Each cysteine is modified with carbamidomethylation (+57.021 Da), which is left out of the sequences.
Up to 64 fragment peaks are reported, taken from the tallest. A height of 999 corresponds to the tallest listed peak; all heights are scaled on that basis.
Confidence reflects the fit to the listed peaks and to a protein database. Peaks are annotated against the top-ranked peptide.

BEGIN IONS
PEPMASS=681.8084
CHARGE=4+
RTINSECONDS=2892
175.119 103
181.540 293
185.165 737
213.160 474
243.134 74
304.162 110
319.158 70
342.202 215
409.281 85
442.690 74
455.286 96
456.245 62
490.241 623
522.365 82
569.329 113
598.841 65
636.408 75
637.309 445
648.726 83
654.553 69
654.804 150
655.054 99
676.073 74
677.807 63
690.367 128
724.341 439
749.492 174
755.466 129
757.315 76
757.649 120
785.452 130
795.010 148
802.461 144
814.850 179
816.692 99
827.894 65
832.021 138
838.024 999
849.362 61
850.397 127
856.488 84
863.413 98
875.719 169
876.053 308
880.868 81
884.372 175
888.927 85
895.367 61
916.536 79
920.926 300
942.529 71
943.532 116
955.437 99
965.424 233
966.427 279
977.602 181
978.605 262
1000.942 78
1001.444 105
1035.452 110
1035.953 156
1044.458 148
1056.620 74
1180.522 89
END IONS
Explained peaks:
185.17 a2+
490.24 y3+
213.16 b2+
637.31 y4+
724.34 y5+
342.20 b3+
884.37 y6+
569.33 b5+
304.16 y2+
175.12 y1+
455.29 b4+
442.69 y6++
942.53 b8+
319.16 y4++
Best hit: VIEINPYLLGTM(ox)AGGAADCSFWER and a calcium ion in place of two protons (+37.947 Da), position not fixed by the fragments [tentative]
Observed mass: 2723.204 Da

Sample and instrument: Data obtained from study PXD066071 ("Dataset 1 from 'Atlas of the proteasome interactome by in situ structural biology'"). Organism of origin: Homo sapiens. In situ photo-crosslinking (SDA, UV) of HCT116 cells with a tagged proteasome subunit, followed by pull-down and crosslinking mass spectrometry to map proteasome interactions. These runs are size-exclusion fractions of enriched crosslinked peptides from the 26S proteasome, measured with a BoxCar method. Experimental condition: treatment: in situ SDA crosslinking with UV; fraction: SEC fraction 6. Protein digestion was performed with trypsin. Spectrometer: Orbitrap Eclipse.